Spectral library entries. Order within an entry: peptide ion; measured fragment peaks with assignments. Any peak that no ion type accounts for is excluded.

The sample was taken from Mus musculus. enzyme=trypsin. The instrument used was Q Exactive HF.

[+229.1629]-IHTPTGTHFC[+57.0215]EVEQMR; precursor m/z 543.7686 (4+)
120.081 321 imm F
158.093 51 y1-NH3
175.119 244 y1
230.170 999 cleaved tag
240.660 82 b2^2
291.184 47 b3^2
315.260 186 a1
343.254 476 b1
409.739 46 b6-H2O^2
434.218 76 y3
452.318 56 a2
480.313 146 b2
563.260 75 y4
662.330 76 y5
791.372 79 y6
951.402 179 y7
1098.471 145 y8
Confidence in the match: high, 99%

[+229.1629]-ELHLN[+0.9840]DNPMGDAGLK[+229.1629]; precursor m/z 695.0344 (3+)
230.170 999 cleaved tag
305.181 178 b3^2
331.218 267 a1
359.213 232 b1
376.276 483 y1
444.302 71 a2
472.297 265 b2
476.750 123 b6^2
489.360 123 y2
525.258 118 b7-NH3^2
533.773 133 b7^2
546.381 162 y3
581.361 80 a3
609.356 365 b3
617.418 190 y4
789.467 177 y6
Confidence in the match: fairly high, 85%
Other candidates: [+229.1629]-ELHLNDN[+0.9840]PMGDAGLK[+229.1629] (very low, 10%)

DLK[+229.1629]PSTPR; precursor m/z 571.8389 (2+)
158.093 112 y1-NH3
175.119 226 y1
201.123 103 a2
230.170 999 cleaved tag
255.145 265 y2-NH3
268.129 184 int. PST-H2O
272.172 103 y2
286.140 57 int. PST
356.193 46 y3-NH3
514.327 153 y7^2
540.278 47 y5-NH3
557.304 160 y5
558.381 69 a3
586.376 256 b3
770.461 47 b5
Confidence in the match: high, 99%

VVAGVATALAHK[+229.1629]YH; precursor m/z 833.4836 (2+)
136.076 56 imm Y
156.077 161 y1
171.149 580 a2
199.144 385 b2
228.134 484 int. VAG
230.170 999 cleaved tag
256.165 73 int. ALA
270.181 88 b3
299.171 150 int. AGVA
299.207 226 a4
301.130 47 y2-H2O
319.140 64 y2
327.202 380 b4
566.362 102 int. AHK[+229.1629]
658.387 74 y3-H2O
676.398 379 y3
679.445 58 int. LAHK[+229.1629]
747.437 53 b13-NH3^2
813.456 285 y4
884.493 183 y5
997.579 78 y6
1068.615 117 y7
1169.660 51 y8
1240.700 90 y9
Confidence in the match: high, 99%

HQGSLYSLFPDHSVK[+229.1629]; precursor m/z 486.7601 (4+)
120.081 499 imm F
136.076 999 imm Y
173.129 220 int. SL-CO
201.124 68 int. SL
213.087 54 int. PD
225.098 109 int. HS
230.170 341 cleaved tag
249.098 135 b2-NH3
253.093 142 int. DH
266.125 301 b2
305.135 43 b3-H2O
323.146 46 b3
341.216 151 y4-H2O^2
350.146 82 int. PDH
350.221 198 y4^2
376.276 684 y1
392.168 175 b4-H2O
398.729 42 y5-H2O^2
407.735 51 y5^2
410.178 117 b4
447.256 95 y6-H2O^2
456.261 162 y6^2
475.344 356 y2
495.268 77 a5
505.252 167 b5-H2O
523.263 153 b5
529.795 56 y7^2
544.365 48 y3-H2O
562.376 699 y3
686.326 57 b6
699.435 132 y4
755.347 55 b7-H2O
814.461 79 y5
911.516 68 y6
Confidence in the match: high, 99%

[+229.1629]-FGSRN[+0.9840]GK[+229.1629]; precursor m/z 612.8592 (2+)
230.170 999 cleaved tag
376.276 124 y1
377.239 82 b1
396.713 79 b5^2
433.298 968 y2
434.260 48 b2
521.292 81 b3
548.325 160 y3
603.852 57 parent-H2O^2
604.345 246 parent-NH3^2
660.366 56 b4-NH3
677.394 147 b4
775.393 171 b5-NH3
792.421 260 b5
Confidence in the match: high, 99%